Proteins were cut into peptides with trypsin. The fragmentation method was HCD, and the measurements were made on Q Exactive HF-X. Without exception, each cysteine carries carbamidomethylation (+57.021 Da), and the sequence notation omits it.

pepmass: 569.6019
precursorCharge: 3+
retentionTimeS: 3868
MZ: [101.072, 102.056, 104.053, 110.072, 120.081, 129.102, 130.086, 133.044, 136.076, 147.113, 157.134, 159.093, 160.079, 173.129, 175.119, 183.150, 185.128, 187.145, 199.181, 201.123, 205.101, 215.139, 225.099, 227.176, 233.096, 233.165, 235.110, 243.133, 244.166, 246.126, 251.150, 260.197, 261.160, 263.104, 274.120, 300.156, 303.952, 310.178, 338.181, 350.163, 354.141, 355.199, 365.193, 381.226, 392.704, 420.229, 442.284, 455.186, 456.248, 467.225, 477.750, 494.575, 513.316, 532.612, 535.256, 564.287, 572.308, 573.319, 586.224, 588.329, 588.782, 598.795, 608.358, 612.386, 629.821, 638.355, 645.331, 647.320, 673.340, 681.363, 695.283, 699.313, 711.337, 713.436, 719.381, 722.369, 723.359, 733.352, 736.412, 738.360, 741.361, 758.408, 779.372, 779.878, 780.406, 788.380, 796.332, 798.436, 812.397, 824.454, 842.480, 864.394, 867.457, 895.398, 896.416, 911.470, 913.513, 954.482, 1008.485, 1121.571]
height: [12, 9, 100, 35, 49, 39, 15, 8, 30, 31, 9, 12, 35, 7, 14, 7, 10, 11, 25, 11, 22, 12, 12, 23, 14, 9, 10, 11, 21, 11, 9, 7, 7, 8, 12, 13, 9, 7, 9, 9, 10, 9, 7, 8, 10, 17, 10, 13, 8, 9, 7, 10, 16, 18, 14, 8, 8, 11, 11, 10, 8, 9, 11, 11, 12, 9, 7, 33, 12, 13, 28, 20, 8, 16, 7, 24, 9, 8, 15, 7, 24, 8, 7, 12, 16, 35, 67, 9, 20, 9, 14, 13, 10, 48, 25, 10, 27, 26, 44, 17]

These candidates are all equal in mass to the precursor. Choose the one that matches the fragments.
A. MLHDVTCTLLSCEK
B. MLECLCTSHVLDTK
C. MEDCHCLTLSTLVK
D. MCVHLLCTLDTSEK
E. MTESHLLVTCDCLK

E

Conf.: 99%
Fragment matches:
104.053 → imm(M)
796.332 → y6
895.398 → y7
1008.485 → y8
129.102 → y1-H2O
110.072 → imm(H)
788.380 → y13^2+
147.113 → y1
695.283 → y5
205.101 → a2
699.313 → b6
812.397 → b7
1121.571 → y9
420.229 → y3
130.086 → y1-NH3
233.096 → b2
535.256 → y4
455.186 → int TESH
779.878 → y13-NH3^2+
673.340 → y11^2+
629.821 → y10^2+
586.224 → b5
911.470 → b8
354.141 → int ESH
467.225 → int ESHL
102.056 → imm(E)
350.163 → b6^2+
338.181 → int SHL
133.044 → imm(C(cam))
779.372 → y13-H2O^2+
260.197 → y2